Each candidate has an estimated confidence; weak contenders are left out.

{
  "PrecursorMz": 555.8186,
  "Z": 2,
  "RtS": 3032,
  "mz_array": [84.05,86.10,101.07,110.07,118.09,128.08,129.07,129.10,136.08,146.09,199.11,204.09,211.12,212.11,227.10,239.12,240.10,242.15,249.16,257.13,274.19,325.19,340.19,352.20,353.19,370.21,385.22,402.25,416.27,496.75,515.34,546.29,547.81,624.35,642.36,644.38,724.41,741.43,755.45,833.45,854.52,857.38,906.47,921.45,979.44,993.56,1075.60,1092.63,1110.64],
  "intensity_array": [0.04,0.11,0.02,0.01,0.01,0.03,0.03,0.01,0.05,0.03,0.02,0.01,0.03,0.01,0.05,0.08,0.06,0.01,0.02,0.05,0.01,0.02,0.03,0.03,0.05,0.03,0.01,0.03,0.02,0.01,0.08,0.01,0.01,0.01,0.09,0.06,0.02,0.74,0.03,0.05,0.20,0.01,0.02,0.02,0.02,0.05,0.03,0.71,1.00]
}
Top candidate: QQLPEIQRV
Conf.: confident, 99%
Precursor mass error: +3.0 ppm | Bond coverage: 7 of 8 | Species: Homo sapiens | Measured neutral mass: 1109.623 Da | Order not shown by the fragments: none
Assignments: 118.09 y1 | 274.19 y2 | 402.25 y3 | 515.34 y4 | 644.38 y5 | 741.43 y6 | 854.52 y7 | 257.13 b2 | 370.21 b3 | 993.56 b8 | 385.22 y3-17 | 724.41 y6-17 | 239.12 b2-18 | 240.10 b2-17 | 352.20 b3-18 | 353.19 b3-17 | 101.07 a1 | 1110.64 prec | 199.11 internal-PE-28 | 227.10 internal-PE | 242.15 internal-QL | 340.19 internal-LPE | 624.35 internal-PEIQR | 84.05 imm(E-18) | 86.10 imm(L/I)

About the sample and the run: The sample under study is from Homo sapiens. The workflow contained no protease digestion step. The data come from Orbitrap Fusion.